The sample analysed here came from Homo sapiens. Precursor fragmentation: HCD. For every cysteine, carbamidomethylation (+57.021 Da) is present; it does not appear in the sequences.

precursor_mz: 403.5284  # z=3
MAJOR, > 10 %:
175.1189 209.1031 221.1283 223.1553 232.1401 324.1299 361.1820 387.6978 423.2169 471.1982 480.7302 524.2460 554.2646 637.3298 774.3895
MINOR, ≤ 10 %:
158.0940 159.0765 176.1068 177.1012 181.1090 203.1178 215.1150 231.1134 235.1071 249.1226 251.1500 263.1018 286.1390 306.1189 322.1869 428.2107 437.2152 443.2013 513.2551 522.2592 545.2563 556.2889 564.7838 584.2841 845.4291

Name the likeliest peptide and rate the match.
TFDAHIYEGR
Match probability: 99%
Not ruled out: none

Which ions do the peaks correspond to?
y_1-NH3 158.0940
y_1 175.1189
internal-AH-CO 181.1090
internal-AH 209.1031
y_2-NH3 215.1150
a_2 221.1283
internal-HI-CO 223.1553
b_2-H2O 231.1134
y_2 232.1401
internal-FD-CO 235.1071
b_2 249.1226
internal-HI 251.1500
internal-FD 263.1018
internal-AHI 322.1869
internal-DAH 324.1299
y_3 361.1820
y_6++ 387.6978
y_7++ 423.2169
internal-DAHI 437.2152
internal-FDAH 471.1982
y_8++ 480.7302
y_4 524.2460
y_9-H2O++ 545.2563
y_9++ 554.2646
y_5 637.3298
y_6 774.3895
y_7 845.4291

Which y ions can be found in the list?
y1, y2, y3, y4, y5, y6, y7, y8 and y9.